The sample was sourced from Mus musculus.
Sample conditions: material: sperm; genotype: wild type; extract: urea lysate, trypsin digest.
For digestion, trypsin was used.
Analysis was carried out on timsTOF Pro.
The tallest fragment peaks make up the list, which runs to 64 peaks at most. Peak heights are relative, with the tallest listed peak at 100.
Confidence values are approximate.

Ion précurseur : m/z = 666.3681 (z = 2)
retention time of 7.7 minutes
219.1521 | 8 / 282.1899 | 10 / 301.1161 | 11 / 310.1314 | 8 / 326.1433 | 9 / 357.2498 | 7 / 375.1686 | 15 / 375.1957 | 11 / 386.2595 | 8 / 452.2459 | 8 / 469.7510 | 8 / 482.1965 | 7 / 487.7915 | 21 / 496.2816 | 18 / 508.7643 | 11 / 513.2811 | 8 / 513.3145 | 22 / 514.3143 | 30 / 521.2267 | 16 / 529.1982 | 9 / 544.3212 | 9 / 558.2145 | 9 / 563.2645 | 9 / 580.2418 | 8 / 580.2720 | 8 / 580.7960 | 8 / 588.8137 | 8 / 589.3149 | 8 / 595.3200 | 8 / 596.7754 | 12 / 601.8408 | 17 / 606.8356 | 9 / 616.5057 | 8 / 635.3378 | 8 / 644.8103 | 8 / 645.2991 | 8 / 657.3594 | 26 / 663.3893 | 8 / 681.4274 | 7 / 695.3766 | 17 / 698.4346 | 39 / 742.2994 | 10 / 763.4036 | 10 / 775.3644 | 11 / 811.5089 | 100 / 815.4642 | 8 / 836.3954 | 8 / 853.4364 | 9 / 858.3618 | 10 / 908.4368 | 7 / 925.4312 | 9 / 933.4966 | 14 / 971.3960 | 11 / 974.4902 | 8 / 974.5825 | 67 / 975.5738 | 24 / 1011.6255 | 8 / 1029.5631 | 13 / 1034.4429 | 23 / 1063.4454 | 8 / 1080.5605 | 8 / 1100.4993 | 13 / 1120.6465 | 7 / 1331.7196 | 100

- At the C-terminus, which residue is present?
  Arginine (R)

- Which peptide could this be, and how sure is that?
  1. EDLYLK(+57.02)PIQR | fairly high, 90%

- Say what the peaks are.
  y(7) 2+ 487.7915, y(4)-NH3 496.2816, y(4) 513.3145, b(4) 521.2267, y(9) 2+ 601.8408, prec-H2O 2+ 657.3594, y(5) 698.4346, y(6) 811.5089, y(7) 974.5825, b(8) 1029.5631

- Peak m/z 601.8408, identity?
  Identity of m/z 601.8408: y(9) 2+ - the last 9 residues (DLYLKPIQR), charge 2+.

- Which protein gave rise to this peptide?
  Elongation factor 2 (Eef2, P58252), residues 440 to 449.

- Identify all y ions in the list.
  y4, y5, y6, y7 and y9.

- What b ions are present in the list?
  b4 and b8.